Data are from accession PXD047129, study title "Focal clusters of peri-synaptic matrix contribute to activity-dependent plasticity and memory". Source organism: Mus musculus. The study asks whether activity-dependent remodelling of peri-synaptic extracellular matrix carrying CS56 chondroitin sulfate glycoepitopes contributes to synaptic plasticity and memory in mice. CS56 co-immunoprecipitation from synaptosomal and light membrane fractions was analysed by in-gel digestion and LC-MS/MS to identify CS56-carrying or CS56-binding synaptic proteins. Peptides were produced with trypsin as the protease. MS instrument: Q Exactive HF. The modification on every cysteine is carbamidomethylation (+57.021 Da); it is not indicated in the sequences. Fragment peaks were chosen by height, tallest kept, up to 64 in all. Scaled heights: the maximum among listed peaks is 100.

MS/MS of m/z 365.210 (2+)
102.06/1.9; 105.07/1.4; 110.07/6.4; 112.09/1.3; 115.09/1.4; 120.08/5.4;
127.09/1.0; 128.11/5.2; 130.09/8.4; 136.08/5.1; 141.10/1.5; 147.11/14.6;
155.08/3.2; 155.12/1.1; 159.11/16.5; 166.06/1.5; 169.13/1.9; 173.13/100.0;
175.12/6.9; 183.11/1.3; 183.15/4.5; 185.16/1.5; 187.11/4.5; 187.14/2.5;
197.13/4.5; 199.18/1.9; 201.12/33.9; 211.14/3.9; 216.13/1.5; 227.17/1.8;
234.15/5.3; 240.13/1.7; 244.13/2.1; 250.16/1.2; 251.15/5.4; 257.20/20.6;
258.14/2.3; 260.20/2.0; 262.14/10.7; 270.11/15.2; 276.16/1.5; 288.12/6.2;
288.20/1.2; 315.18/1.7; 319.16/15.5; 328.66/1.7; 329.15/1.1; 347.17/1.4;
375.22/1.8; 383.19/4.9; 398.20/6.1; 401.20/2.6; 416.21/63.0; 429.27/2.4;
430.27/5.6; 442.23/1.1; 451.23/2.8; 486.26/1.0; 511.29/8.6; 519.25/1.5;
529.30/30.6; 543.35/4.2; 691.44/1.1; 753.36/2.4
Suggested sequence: SILPGDK
Estimated probability: 98%
Lower-ranked matches: nothing close
Backbone bonds with an ion: 5 of 6; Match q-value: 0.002
Annotated peaks:
102.06/1.9 = none; 105.07/1.4 = none; 110.07/6.4 = none; 112.09/1.3 = none; 115.09/1.4 = none; 120.08/5.4 = none;
127.09/1.0 = internal PG-28; 128.11/5.2 = none; 130.09/8.4 = y1-17; 136.08/5.1 = none; 141.10/1.5 = none; 147.11/14.6 = y1;
155.08/3.2 = internal PG; 155.12/1.1 = none; 159.11/16.5 = none; 166.06/1.5 = none; 169.13/1.9 = none; 173.13/100.0 = a2;
175.12/6.9 = none; 183.11/1.3 = b2-18; 183.15/4.5 = internal LP-28; 185.16/1.5 = none; 187.11/4.5 = none; 187.14/2.5 = none;
197.13/4.5 = none; 199.18/1.9 = internal IL-28; 201.12/33.9 = b2; 211.14/3.9 = internal LP; 216.13/1.5 = none; 227.17/1.8 = internal IL;
234.15/5.3 = none; 240.13/1.7 = none; 244.13/2.1 = y2-18; 250.16/1.2 = none; 251.15/5.4 = none; 257.20/20.6 = none;
258.14/2.3 = none; 260.20/2.0 = none; 262.14/10.7 = y2; 270.11/15.2 = internal PGD; 276.16/1.5 = none; 288.12/6.2 = none;
288.20/1.2 = none; 315.18/1.7 = none; 319.16/15.5 = y3; 328.66/1.7 = none; 329.15/1.1 = none; 347.17/1.4 = none;
375.22/1.8 = none; 383.19/4.9 = internal LPGD; 398.20/6.1 = y4-18; 401.20/2.6 = none; 416.21/63.0 = y4; 429.27/2.4 = none;
430.27/5.6 = none; 442.23/1.1 = none; 451.23/2.8 = none; 486.26/1.0 = none; 511.29/8.6 = y5-18; 519.25/1.5 = none;
529.30/30.6 = y5; 543.35/4.2 = none; 691.44/1.1 = none; 753.36/2.4 = none